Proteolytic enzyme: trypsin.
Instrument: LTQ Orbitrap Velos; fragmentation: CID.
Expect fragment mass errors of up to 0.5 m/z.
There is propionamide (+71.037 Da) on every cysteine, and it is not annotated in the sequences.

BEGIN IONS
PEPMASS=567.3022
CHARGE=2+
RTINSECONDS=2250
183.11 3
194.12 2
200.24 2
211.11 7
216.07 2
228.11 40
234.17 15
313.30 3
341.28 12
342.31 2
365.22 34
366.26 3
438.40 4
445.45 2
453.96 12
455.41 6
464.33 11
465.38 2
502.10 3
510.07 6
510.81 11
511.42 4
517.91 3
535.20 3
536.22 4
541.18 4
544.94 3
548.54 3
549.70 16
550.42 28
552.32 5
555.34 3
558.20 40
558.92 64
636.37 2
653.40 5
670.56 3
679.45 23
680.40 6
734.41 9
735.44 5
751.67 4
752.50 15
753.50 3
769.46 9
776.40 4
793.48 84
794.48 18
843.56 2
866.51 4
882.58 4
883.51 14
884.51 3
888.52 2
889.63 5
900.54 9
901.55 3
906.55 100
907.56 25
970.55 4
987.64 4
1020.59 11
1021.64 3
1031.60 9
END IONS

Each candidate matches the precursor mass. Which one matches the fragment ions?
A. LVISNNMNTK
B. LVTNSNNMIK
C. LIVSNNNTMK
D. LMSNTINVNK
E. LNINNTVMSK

(E)
Matching the b and y ions to the spectrum gives 3 for A, 3 for B, 5 for C, 5 for D and 16 for E.

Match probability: 0.99
Fragment matches:
* 234.17 = y2+ +SK
* 365.22 = y3+ +M
* 464.33 = y4+ +V
* 679.45 = y6+ +NT
* 793.48 = y7+ +N
* 906.55 = y8+ +I
* 453.96 = y8++
* 1020.59 = y9+ +N
* 510.81 = y9++
* 228.11 = b2+ +LN
* 341.28 = b3+ +I
* 455.41 = b4+ +N
* 670.56 = b6+ +NT
* 769.46 = b7+ +V
* 900.54 = b8+ +M
* 987.64 = b9+ +S
* 776.40 = y7-NH3+
* 888.52 = y8-H2O+
* 211.11 = b2-NH3+
* 438.40 = b4-NH3+
* 552.32 = b5-NH3+
* 653.40 = b6-NH3+
* 752.50 = b7-NH3+
* 882.58 = b8-H2O+
* 883.51 = b8-NH3+
* 970.55 = b9-NH3+
* 200.24 = a2+
* 313.30 = a3+
* 558.20 = p-H2O++
* 366.26 = y3+ M+1
* 465.38 = y4+ M+1
* 680.40 = y6+ M+1
* 753.50 = b7-NH3+ M+1
* 794.48 = y7+ M+1
* 884.51 = b8-NH3+ M+1
* 901.55 = b8+ M+1
* 907.56 = y8+ M+1
* 1021.64 = y9+ M+1